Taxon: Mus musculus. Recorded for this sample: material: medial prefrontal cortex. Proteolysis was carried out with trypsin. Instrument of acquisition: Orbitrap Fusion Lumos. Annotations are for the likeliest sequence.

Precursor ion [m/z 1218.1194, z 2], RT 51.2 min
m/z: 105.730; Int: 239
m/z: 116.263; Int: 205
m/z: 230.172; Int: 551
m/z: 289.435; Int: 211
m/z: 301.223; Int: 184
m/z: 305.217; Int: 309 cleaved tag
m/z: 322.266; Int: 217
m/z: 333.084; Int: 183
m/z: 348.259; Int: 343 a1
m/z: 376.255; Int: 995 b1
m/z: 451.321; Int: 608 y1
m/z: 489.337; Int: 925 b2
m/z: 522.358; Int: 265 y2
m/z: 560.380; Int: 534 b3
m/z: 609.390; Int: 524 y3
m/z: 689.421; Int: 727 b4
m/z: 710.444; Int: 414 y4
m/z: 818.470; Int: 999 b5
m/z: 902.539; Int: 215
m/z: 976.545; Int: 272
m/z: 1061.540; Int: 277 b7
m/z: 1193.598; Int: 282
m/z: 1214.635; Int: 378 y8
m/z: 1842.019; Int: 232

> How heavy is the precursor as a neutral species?
Using (m/z − 1.00728) × 2, the mass is 2434.224 Da.

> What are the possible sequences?
[+304.2071]-ALAEEWGC[+57.0215]PFMETSAK[+304.2071] - 99%